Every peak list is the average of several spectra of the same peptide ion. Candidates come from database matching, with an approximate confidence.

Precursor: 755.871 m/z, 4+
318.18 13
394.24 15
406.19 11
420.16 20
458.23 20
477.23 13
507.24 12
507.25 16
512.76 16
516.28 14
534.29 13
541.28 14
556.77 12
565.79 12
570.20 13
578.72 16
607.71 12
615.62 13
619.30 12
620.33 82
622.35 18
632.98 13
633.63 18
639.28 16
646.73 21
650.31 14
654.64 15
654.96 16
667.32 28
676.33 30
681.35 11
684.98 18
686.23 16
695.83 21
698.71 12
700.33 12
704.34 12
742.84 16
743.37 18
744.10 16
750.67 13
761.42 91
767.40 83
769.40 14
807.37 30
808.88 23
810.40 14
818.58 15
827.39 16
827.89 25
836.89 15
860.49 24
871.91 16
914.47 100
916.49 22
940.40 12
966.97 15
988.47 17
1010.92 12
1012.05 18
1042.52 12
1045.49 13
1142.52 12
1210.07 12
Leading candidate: LVHTGPGVVSM[+15.9949]ANAGPNTN[+0.9840]GSQFFIC[+57.0215]TVK
Confidence in the match: low
Alternatives: LVHTGPGVVSM[+15.9949]ANAGPN[+0.9840]TNGSQFFIC[+57.0215]TVK [very low]; LVHTGPGVVSM[+15.9949]AN[+0.9840]AGPNTNGSQFFIC[+57.0215]TVK [very low]
What each peak is (first sequence): 507.25 -> y4 | 512.76 -> y8-H2O++ | 556.77 -> y9-NH3++ | 620.33 -> y5 | 667.32 -> b14-NH3++ | 695.83 -> b15-NH3++ | 704.34 -> b15++ | 761.42 -> b8 | 767.40 -> y6 | 807.37 -> y14++ | 860.49 -> b9 | 914.47 -> y7 | 1042.52 -> y8

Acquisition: In terms of species, the sample is from Zea mays. Which fragmentation method? CID.